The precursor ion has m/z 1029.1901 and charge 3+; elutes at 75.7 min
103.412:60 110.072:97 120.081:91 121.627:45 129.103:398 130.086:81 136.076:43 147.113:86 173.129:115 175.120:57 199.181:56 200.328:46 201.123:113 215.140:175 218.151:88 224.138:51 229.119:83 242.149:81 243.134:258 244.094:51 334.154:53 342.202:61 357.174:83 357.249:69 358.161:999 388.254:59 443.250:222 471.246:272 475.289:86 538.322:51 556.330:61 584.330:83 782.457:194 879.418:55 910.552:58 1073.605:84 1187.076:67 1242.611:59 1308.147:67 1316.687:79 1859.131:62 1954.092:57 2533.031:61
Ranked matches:
1. LEDLLQDAQDEKEQLNEYKGHLSGLAK via the M+1 peak (prob. 90%)
Chemical formula: C133H214N36O48
Share of listed intensity explained: 77%
Protein: Plectin (PLEC, Q15149)
Residues: 897-923
Organism: Homo sapiens
Precursor neutral mass: 3084.548 Da (M+1 peak)
Ions assigned: y1 = 147.113; y2 = 218.151; y4 = 388.254; y5 = 475.289; y8 = 782.457; y9 = 910.552; y10 = 1073.605; y12 = 1316.687; y21(2+) = 1187.076; b2 = 243.134; b3 = 358.161; b4 = 471.246; b5 = 584.330; y1-H2O = 129.103; y1-NH3 = 130.086; y2-NH3 = 201.123; y22-NH3(2+) = 1242.611; a2 = 215.140; a4 = 443.250; internal DL = 229.119; internal LQ = 242.149; internal QD = 244.094; internal DLL = 342.202; imm. H = 110.072; imm. Y = 136.076

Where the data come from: Source species: Homo sapiens. Experimental condition: material: colon tissue; method: LC-MS/MS, Q Exactive HF. Proteins were cut into peptides with trypsin. The fragments were produced by HCD.